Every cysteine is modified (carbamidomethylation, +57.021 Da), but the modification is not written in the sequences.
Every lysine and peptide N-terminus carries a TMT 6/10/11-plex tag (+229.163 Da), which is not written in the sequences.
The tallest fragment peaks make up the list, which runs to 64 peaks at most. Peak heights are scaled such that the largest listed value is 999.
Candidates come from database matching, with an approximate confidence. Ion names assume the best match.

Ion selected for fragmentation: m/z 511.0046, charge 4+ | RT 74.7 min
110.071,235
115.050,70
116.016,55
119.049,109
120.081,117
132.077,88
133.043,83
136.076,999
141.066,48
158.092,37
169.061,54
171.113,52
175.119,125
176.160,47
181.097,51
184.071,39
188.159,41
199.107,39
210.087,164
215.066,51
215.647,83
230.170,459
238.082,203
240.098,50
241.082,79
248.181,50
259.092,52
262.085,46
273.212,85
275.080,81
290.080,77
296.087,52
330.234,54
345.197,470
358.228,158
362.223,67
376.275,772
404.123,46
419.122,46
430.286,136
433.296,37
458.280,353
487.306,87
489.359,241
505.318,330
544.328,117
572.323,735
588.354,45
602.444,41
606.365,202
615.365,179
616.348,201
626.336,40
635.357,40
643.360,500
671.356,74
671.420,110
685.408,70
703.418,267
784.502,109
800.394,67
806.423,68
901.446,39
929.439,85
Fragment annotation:
imm C(cam)	133.04
imm Y	136.08
internal-PT-CO	171.11
internal-PT-H2O	181.10
internal-PT	199.11
intact tag	230.17
internal-EE-H2O	241.08
internal-EE	259.09
internal-CE-CO	262.09
internal-NC	275.08
internal-CE	290.08
b1	345.20
y1	376.28
internal-NCE	404.12
internal-CEE	419.12
a2	430.29
b2	458.28
y2-H2O	487.31
y2	505.32
a3	544.33
b3	572.32
y3-H2O	588.35
y3	606.37
a4	615.37
b4-NH3	626.34
b4	643.36
y4-H2O	685.41
y4	703.42
b5	806.42
Likeliest peptide: DINAYNCEEPTEK
Match confidence: very strong, 99%
Modified residues: only the fixed ones
Calculated monoisotopic mass: 2039.9876 Da
Bonds covered: 9 of 12
Order not fixed by the main ion series: N6-E9

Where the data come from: Source organism: Homo sapiens. The sample: strain: KKU-100; material: biliary tract cancer cells; extract: whole proteome. Proteolysis was carried out with trypsin. Spectra were acquired on Q Exactive.